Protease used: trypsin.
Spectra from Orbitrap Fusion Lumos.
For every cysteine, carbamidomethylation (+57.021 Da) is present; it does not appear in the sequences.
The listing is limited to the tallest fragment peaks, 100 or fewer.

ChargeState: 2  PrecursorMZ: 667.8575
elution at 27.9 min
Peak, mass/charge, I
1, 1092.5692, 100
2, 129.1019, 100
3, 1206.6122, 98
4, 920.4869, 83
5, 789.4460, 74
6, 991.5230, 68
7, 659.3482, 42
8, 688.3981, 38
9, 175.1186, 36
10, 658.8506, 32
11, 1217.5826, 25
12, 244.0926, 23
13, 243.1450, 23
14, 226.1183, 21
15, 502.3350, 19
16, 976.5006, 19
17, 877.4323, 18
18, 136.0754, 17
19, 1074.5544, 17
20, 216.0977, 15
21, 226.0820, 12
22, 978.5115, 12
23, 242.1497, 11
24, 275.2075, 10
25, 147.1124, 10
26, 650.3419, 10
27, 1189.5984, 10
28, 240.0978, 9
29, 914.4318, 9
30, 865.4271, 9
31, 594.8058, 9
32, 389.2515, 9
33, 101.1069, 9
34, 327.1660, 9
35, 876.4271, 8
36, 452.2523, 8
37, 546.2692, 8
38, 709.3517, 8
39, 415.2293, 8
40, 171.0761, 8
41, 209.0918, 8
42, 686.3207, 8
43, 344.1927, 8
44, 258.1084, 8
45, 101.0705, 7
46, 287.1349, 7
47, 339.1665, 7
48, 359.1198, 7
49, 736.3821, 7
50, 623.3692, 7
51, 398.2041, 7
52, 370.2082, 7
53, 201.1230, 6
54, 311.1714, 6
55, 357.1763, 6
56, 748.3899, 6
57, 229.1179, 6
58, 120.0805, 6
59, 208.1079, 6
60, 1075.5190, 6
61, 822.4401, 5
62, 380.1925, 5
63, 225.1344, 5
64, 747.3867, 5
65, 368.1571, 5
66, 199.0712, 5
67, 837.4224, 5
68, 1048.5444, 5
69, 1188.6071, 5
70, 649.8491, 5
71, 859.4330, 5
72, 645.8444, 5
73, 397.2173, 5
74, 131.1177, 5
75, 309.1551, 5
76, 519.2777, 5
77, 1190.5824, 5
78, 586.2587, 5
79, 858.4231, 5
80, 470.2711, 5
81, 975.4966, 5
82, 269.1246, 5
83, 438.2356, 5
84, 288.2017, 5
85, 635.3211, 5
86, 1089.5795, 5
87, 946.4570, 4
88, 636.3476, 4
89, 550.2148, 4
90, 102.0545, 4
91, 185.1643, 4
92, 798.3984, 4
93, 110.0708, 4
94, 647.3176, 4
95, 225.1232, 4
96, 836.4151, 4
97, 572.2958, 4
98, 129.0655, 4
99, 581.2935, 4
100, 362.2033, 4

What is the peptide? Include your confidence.
- KNTAMTGEITLR, probability 99%

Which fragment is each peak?
a(1)+ (101.1069); E immonium (102.0545); y(1)+ (175.1186); internal NT (216.0977); b(2)-H2O+ (225.1344); b(2)-NH3+ (226.1183); b(2)+ (243.1450); internal NTA-H2O (269.1246); internal NTA (287.1349); y(2)+ (288.2017); b(3)-NH3+ (327.1660); b(3)+ (344.1927); y(3)+ (389.2515); b(4)-H2O+ (397.2173); b(4)-NH3+ (398.2041); b(4)+ (415.2293); y(4)+ (502.3350); b(5)+ (546.2692); y(11)-H2O++ (594.8058); b(6)+ (647.3176); precursor-H2O++ (658.8506); precursor-NH3++ (659.3482); y(6)+ (688.3981); y(7)+ (789.4460); y(8)+ (920.4869); b(9)+ (946.4570); y(9)+ (991.5230); y(10)-H2O+ (1074.5544); y(10)+ (1092.5692); y(11)-H2O+ (1188.6071); y(11)+ (1206.6122)
Apparently also in the isolation window: ENIVELDEDKK, charge 2, m/z 666.34; its peaks: y(1)+ (147.1124); b(2)+ (244.0926); y(2)+ (275.2075); b(3)+ (357.1763); y(4)+ (519.2777); y(6)+ (747.3867); y(7)+ (876.4271); y(8)+ (975.4966)